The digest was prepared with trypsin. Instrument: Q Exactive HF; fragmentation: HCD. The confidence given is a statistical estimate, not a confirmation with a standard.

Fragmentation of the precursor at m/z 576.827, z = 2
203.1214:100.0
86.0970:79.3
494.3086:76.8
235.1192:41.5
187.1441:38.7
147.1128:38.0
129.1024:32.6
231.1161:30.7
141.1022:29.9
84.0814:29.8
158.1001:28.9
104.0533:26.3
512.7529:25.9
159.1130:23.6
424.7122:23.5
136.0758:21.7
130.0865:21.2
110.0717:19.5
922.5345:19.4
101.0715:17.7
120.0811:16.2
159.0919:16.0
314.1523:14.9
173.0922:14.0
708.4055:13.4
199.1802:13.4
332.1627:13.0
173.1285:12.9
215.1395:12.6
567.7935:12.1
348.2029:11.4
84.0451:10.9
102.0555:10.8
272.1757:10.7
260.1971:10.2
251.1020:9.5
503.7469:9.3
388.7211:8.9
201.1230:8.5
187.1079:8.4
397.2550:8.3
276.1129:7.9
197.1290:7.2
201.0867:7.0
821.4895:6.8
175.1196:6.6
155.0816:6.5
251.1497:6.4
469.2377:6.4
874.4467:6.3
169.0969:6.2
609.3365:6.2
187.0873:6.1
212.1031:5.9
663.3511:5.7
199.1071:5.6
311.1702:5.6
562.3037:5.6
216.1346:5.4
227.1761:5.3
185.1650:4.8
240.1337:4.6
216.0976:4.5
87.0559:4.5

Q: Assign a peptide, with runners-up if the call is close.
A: MVTIVDPHIK (confidence 99%)

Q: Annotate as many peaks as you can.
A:
147.1128	y1
260.1971	y2
397.2550	y3
494.3086	y4
609.3365	y5
708.4055	y6
821.4895	y7
922.5345	y8
231.1161	b2
332.1627	b3
129.1024	y1-H2O
130.0865	y1-NH3
314.1523	b3-H2O
203.1214	a2
173.1285	int VT-CO
187.1441	int TI-CO
197.1290	int TI-H2O
201.1230	int VT
215.1395	int TI
235.1192	int PH
251.1497	int HI
348.2029	int PHI
84.0814	Imm-K-NH3
86.0970	Imm-L/I
104.0533	Imm-M
110.0717	Imm-H

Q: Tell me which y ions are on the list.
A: y1, y2, y3, y4, y5, y6, y7 and y8.